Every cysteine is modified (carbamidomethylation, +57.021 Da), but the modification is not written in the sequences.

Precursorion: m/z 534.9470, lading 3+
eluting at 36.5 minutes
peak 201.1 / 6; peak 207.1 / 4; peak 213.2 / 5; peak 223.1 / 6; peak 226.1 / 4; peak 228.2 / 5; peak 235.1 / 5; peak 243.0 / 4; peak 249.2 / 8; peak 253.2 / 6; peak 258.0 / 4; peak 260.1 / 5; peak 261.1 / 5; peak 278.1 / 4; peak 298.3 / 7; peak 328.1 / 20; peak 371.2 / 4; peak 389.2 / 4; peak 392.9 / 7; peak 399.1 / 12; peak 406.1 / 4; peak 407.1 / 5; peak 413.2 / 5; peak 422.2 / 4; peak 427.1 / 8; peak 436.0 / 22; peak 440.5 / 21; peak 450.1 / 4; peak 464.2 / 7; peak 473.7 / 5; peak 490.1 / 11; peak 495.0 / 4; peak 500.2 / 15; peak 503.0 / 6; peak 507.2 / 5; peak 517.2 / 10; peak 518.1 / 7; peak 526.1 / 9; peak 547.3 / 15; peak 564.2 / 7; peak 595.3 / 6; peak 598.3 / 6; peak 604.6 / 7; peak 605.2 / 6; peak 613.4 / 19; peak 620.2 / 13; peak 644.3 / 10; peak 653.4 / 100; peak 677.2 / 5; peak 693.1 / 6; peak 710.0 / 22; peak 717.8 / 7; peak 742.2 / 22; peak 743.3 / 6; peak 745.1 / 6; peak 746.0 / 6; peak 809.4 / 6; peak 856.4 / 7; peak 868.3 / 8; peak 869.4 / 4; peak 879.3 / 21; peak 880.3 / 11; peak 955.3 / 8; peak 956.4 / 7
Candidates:
- LALPDDVHELSTHR, probability 99%
Elemental formula: C69H111N21O23; Precursor mass error: +1.9 ppm; Share of listed intensity explained: 48%; Bond coverage: 9 of 13; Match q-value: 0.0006; Taxon: Bacillus subtilis; Measured neutral mass: 1601.819 Da
What each peak is:
peak 201.1 / 6 [none]; peak 207.1 / 4 [none]; peak 213.2 / 5 [none]; peak 223.1 / 6 [none]; peak 226.1 / 4 [none]; peak 228.2 / 5 [none]; peak 235.1 / 5 [none]; peak 243.0 / 4 [none]; peak 249.2 / 8 [none]; peak 253.2 / 6 [none]; peak 258.0 / 4 [none]; peak 260.1 / 5 [none]; peak 261.1 / 5 [none]; peak 278.1 / 4 [none]; peak 298.3 / 7 [none]; peak 328.1 / 20 [none]; peak 371.2 / 4 [none]; peak 389.2 / 4 [none]; peak 392.9 / 7 [none]; peak 399.1 / 12 [none]; peak 406.1 / 4 [none]; peak 407.1 / 5 [none]; peak 413.2 / 5 [y3]; peak 422.2 / 4 [none]; peak 427.1 / 8 [none]; peak 436.0 / 22 [y11^3+]; peak 440.5 / 21 [y7^2+]; peak 450.1 / 4 [none]; peak 464.2 / 7 [none]; peak 473.7 / 5 [none]; peak 490.1 / 11 [y8^2+]; peak 495.0 / 4 [none]; peak 500.2 / 15 [y4]; peak 503.0 / 6 [none]; peak 507.2 / 5 [none]; peak 517.2 / 10 [none]; peak 518.1 / 7 [none]; peak 526.1 / 9 [none]; peak 547.3 / 15 [y9^2+]; peak 564.2 / 7 [none]; peak 595.3 / 6 [none]; peak 598.3 / 6 [none]; peak 604.6 / 7 [none]; peak 605.2 / 6 [none]; peak 613.4 / 19 [y5]; peak 620.2 / 13 [none]; peak 644.3 / 10 [y11-H2O^2+]; peak 653.4 / 100 [y11^2+]; peak 677.2 / 5 [none]; peak 693.1 / 6 [none]; peak 710.0 / 22 [y12^2+]; peak 717.8 / 7 [none]; peak 742.2 / 22 [y6]; peak 743.3 / 6 [y6 iso1]; peak 745.1 / 6 [none]; peak 746.0 / 6 [none]; peak 809.4 / 6 [none]; peak 856.4 / 7 [none]; peak 868.3 / 8 [none]; peak 869.4 / 4 [none]; peak 879.3 / 21 [y7]; peak 880.3 / 11 [y7 iso1]; peak 955.3 / 8 [none]; peak 956.4 / 7 [none]

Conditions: The sample is from Bacillus subtilis subsp. subtilis NCIB 3610 = ATCC 6051 = DSM 10. Sample details: strain: NCIB 3610; material: pellicle biofilm cells; time: 28 h. Peptides were produced with trypsin as the protease. Fragmentation | HCD. The fragment scans are low resolution (about ±0.5 m/z).